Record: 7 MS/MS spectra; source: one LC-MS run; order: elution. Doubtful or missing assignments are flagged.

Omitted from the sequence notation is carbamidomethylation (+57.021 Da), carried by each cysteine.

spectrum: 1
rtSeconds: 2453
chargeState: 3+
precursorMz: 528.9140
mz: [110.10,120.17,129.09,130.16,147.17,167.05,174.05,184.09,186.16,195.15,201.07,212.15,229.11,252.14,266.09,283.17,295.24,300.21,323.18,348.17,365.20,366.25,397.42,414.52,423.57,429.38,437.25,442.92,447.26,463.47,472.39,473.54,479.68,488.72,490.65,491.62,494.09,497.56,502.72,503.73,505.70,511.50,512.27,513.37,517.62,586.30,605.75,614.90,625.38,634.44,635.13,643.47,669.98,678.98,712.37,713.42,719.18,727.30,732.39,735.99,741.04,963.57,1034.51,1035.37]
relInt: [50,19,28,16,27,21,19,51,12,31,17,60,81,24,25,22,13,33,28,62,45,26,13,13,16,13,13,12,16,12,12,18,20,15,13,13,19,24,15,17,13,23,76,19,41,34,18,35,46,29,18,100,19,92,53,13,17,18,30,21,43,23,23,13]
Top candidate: NNAGGHANHSLFW(diox)K (0.90)
Modified residues: dioxidation on W13
Chemical formula: C69H97N23O21
Calculated monoisotopic mass: 1583.7229 Da
Neutral mass: 1583.720 Da
Peak annotations: imm. H at 110.10; imm. F at 120.17; y1-18 at 129.09; y1 at 147.17; a2 at 201.07; b2 at 229.11; b3-17 at 283.17; b3 at 300.21; y2-17 at 348.17; y2 at 365.20; b9(2+) at 437.25; y3 at 512.27; y3 isotope at 513.37; y8(2+) at 517.62; y9(2+) at 586.30; y10(2+) at 614.90; y4 at 625.38; y11-18(2+) at 634.44; y11(2+) at 643.47; y12-18(2+) at 669.98; y12(2+) at 678.98; y5 at 712.37; y5 isotope at 713.42; y13(2+) at 735.99; y7 at 963.57; y8 at 1034.51; y8 isotope at 1035.37

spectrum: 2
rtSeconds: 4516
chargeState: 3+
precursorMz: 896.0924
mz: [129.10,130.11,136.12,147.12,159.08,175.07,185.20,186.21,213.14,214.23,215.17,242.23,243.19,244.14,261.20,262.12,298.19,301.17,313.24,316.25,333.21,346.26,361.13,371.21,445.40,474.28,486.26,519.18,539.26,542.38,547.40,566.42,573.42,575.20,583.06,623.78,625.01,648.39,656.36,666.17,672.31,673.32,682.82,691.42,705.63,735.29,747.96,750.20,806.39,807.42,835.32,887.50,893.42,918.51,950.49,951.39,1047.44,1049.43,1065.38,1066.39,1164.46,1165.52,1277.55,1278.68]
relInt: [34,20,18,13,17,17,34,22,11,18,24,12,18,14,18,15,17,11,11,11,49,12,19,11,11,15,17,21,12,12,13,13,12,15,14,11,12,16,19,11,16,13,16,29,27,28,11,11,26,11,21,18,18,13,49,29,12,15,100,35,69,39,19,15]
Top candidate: IEKDWYTLM(ox)NVIVN(deam)GSASEADSAR (0.40)
Neutral mass: 2685.255 Da
Peak annotations: imm. Y at 136.12; imm. W at 159.08; y1 at 175.07; a2 at 215.17; b2 at 243.19; y3 at 333.21; b3 at 371.21; b4 at 486.26; y5 at 519.18; y12(2+) at 583.06; y6 at 648.39; b5 at 672.31; y7 at 735.29; y8 at 806.39; b6 at 835.32; y9 at 893.42; y10 at 950.49; y10 isotope at 951.39; y11-18 at 1047.44; b8 at 1049.43; y11 at 1065.38; y11 isotope at 1066.39; y12 at 1164.46; y12 isotope at 1165.52; y13 at 1277.55; y13 isotope at 1278.68

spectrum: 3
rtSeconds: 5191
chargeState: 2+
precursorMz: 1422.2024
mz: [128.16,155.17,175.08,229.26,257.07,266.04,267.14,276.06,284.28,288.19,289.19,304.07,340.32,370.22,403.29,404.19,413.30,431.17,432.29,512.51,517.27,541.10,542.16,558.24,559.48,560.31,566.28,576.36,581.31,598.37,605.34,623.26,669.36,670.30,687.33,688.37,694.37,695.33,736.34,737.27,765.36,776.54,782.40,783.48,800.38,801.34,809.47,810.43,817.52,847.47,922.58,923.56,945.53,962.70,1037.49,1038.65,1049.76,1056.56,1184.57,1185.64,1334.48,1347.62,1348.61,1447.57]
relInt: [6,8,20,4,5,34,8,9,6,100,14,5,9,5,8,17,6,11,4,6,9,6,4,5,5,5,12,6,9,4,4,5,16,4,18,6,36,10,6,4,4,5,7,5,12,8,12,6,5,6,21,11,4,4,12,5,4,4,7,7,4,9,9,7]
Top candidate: (ac)-LQM(ox)QQLQQNNIVYFDLDKYDIR (0.75)
Neutral mass: 2842.390 Da
Peak annotations: a1 at 128.16; y1 at 175.08; b2-18 at 266.04; b2 at 284.28; y2 at 288.19; y3 at 403.29; b3-18 at 413.30; b3 at 431.17; b3 isotope at 432.29; b4-18 at 541.10; y4 at 566.28; b5-18 at 669.36; b5 at 687.33; b5 isotope at 688.37; y5 at 694.37; y5 isotope at 695.33; b6-18 at 782.40; b6 at 800.38; b6 isotope at 801.34; y6 at 809.47; y6 isotope at 810.43; y7 at 922.58; y7 isotope at 923.56; y8 at 1037.49; y8 isotope at 1038.65; b8 at 1056.56; y9 at 1184.57; y10 at 1347.62

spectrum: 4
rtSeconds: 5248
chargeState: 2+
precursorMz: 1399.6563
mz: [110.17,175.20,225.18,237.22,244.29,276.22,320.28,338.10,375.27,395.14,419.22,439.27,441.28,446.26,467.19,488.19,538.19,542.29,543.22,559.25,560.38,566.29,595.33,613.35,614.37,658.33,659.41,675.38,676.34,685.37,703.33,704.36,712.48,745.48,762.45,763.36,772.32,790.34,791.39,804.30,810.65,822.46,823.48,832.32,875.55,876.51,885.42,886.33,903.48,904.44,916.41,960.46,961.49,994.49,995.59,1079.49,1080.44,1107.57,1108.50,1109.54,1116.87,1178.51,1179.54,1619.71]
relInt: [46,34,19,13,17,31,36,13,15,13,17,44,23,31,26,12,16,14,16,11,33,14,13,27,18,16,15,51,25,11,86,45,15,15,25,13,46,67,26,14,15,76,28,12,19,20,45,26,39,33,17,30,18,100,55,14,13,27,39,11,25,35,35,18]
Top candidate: FDGFVHSIGFAPGDQ(deam)LDGDYVNAVTR (0.40); alternatively FDGFVHSIGFAPGDQLDGDYVNAVTR picked at isotope +1 (0.20)
The extra dalton could be deamidation or an isotope peak.
Neutral mass: 2797.298 Da
Peak annotations under the best match: imm. H at 110.17; y1 at 175.20; y2 at 276.22; b3 at 320.28; y3 at 375.27; y4 at 446.26; b4 at 467.19; a5 at 538.19; y5-18 at 542.29; y5-17 at 543.22; y5 at 560.38; b5 at 566.29; y6 at 659.41; a6 at 675.38; b6-18 at 685.37; b6 at 703.33; b6 isotope at 704.36; y14(2+) or a7 at 762.45; b7-18 at 772.32; b7 at 790.34; b7 isotope at 791.39; y7 at 822.46; y7 isotope at 823.48; a8 at 875.55; b8-18 at 885.42; b8-18 isotope at 886.33; b8 at 903.48; b9 at 960.46; b9 isotope at 961.49; y9 at 994.49; y9 isotope at 995.59; a10 at 1079.49; b10 at 1107.57; y10 at 1109.54; b11 at 1178.51

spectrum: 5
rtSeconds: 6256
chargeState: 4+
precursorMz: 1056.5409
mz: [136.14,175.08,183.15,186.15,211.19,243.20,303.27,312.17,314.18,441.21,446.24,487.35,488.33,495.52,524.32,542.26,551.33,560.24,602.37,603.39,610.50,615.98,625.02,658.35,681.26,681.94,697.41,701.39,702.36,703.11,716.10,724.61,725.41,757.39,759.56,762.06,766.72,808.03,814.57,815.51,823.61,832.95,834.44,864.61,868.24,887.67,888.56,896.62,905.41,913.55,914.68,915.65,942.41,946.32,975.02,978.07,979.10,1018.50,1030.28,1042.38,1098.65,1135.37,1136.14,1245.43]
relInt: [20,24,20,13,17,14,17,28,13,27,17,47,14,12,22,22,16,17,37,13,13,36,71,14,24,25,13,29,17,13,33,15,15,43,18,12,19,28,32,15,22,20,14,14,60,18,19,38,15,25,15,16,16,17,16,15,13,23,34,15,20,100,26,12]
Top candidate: ISEETHHALTELSTNAGYPITETLSGSGDLGQVLVDAIK(fo)K (0.85)
Modified residues: formylation on K39
Chemical formula: C183H296N48O66
Calculated monoisotopic mass: 4222.1281 Da
Neutral mass: 4222.134 Da
Peak annotations: imm. Y at 136.14; b2-18 at 183.15; y2 at 303.27; b3-18 at 312.17; b4-18 at 441.21; y4 at 487.35; y4 isotope at 488.33; b5-18 at 542.26; b5 at 560.24; y5 at 602.37; y5 isotope at 603.39; b11(2+) at 625.02; b6 at 697.41; y6 at 701.39; y6 isotope at 702.36; y22(3+) at 757.39; y16(2+) at 808.03; y7 at 814.57; y7 isotope at 815.51; b7 at 834.44; b16(2+) at 868.24; b17(2+) at 896.62; b8 at 905.41; y8 at 913.55; y8 isotope at 914.68; b18(2+) at 978.07; b9 at 1018.50; y20(2+) at 1030.28; y10 at 1098.65; y22(2+) at 1135.37; y24(2+) at 1245.43

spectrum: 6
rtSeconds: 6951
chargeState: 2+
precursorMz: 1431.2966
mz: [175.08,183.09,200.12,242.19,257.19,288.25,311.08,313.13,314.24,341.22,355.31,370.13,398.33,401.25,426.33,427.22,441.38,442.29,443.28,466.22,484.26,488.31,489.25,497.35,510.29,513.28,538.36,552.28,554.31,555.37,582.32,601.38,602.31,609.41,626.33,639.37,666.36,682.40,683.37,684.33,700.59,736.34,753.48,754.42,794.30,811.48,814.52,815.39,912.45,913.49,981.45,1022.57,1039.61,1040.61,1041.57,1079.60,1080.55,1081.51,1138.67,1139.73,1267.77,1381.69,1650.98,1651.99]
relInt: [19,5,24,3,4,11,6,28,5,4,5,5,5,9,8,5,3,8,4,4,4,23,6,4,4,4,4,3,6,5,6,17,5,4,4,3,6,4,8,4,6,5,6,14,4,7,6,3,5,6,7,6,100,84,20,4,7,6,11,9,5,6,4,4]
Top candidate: AQILQ(deam)QAGTSVLAQANQVPQNVLSLLR (0.60); alternatively AQILQQ(deam)AGTSVLAQANQVPQNVLSLLR (0.25)
The site of the modification is ambiguous.
Neutral mass: 2860.579 Da
Peak annotations under the best match: y1 at 175.08; b2-17 at 183.09; b2 at 200.12; y2 at 288.25; b3 at 313.13; a4 at 398.33; y3 at 401.25; b4 at 426.33; y4 at 488.31; y4 isotope at 489.25; b5-17 at 538.36; y5 at 601.38; y5 isotope at 602.31; b6-17 at 666.36; y6-18 at 682.40; b6 at 683.37; b6 isotope at 684.33; y6 at 700.59; b7-18 at 736.34; b7 at 754.42; b8-17 at 794.30; b8 at 811.48; y7 at 814.52; y7 isotope at 815.39; b9 at 912.45; b10-18 at 981.45; y9-17 at 1022.57; y9 at 1039.61; y9 isotope at 1040.61; b11-18 at 1080.55; y10 at 1138.67; y10 isotope at 1139.73; y15 at 1650.98; y15 isotope at 1651.99

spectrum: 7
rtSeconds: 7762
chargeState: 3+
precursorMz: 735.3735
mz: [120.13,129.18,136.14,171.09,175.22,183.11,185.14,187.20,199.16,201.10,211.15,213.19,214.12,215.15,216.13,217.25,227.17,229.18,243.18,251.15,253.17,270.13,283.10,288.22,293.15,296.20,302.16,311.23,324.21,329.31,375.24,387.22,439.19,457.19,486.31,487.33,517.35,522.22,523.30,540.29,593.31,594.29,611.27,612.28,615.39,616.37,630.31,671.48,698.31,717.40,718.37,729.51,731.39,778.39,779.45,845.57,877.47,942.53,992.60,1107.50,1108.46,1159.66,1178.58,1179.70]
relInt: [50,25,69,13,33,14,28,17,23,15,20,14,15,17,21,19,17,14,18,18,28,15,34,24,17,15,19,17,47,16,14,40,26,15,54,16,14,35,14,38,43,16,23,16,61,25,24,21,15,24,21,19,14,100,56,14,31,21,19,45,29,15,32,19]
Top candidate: no confident match
Neutral mass: 2203.099 Da

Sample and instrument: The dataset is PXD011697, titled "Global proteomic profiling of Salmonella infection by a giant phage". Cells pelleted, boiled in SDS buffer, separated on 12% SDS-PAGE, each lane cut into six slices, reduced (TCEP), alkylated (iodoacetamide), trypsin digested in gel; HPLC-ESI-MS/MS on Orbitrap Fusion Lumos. Sample details: organism: Salmonella enterica serovar Typhimurium; material: cells; medium: M9CA medium with glucose. Peptides were generated by digestion with trypsin. MS/MS acquired on Orbitrap Fusion Lumos. Fragment masses are of low resolution, good to about 0.5 m/z.